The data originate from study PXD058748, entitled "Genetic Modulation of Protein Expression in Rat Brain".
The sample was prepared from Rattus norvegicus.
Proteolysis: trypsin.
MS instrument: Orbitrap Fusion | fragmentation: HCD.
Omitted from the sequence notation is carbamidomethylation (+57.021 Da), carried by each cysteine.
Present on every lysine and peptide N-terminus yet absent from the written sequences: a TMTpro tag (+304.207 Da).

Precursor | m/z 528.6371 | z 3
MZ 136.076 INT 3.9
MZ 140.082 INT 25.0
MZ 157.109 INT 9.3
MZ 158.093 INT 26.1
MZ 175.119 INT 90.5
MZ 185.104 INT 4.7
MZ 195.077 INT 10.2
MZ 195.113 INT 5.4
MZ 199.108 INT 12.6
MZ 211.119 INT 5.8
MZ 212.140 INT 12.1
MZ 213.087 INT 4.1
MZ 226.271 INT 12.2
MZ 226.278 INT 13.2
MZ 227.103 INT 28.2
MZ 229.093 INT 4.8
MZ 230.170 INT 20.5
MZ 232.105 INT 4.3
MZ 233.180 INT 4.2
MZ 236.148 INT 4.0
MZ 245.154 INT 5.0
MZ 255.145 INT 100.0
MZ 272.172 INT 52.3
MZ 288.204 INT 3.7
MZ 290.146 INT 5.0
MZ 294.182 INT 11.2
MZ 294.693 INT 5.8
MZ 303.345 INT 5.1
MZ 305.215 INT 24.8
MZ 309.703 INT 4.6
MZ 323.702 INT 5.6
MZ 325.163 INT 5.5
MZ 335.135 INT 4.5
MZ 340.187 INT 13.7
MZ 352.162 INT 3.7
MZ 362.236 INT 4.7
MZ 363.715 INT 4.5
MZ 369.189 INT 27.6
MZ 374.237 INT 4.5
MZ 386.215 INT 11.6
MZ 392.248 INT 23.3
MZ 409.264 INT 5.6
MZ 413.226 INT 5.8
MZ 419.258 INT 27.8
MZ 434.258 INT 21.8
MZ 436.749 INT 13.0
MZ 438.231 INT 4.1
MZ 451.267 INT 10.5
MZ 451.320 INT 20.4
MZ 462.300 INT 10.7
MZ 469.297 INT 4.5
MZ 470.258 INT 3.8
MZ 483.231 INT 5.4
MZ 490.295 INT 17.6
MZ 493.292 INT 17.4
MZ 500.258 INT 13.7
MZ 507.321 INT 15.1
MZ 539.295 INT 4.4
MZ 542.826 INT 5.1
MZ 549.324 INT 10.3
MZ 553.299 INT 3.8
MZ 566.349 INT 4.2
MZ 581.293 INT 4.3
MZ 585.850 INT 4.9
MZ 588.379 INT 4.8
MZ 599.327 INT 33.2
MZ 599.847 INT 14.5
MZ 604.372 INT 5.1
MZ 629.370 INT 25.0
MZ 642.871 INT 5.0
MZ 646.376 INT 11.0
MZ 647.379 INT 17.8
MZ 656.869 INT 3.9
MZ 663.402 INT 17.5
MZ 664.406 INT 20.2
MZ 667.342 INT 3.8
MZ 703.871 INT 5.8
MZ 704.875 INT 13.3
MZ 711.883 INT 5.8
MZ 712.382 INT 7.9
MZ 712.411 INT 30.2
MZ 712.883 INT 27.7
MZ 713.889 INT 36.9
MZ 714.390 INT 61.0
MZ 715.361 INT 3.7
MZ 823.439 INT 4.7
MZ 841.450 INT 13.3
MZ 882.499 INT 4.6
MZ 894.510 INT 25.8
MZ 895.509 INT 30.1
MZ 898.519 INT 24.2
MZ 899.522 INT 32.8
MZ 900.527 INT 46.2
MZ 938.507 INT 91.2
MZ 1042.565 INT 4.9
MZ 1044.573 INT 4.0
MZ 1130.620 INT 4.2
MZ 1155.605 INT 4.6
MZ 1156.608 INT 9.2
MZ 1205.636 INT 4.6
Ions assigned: 157.109 y1-H2O; 158.093 y1-NH3; 175.119 y1; 199.108 internal PE-CO; 227.103 internal PE; 229.093 internal NN; 255.145 y2-NH3; 272.172 y2; 305.215 whole tag; 323.702 b4^2+; 340.187 internal PEL; 362.236 b1; 363.715 b5-NH3^2+; 369.189 y3-NH3; 386.215 y3; 419.258 b2; 436.749 b6^2+; 462.300 a3; 483.231 y4-NH3; 490.295 b3; 493.292 b7^2+; 500.258 y4; 539.295 y9-NH3^2+; 542.826 b8^2+; 553.299 internal PELVN; 599.327 y5; 599.847 b9^2+; 629.370 b4-NH3; 656.869 b10^2+; 667.342 internal PELVNN; 712.411 y6; 823.439 y7-H2O; 841.450 y7; 938.507 y8; 1205.636 y11-NH3
Possible identities:
1) GGARPELVNNPR 99%
Mods: only the fixed ones | Theoretical neutral mass: 1582.8864 Da | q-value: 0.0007 | From protein: A-kinase anchor protein SPHKAP (Sphkap, P0C6C0) | Location: 776-787 | Taxon: Rattus norvegicus | Order not fixed by the main ion series: none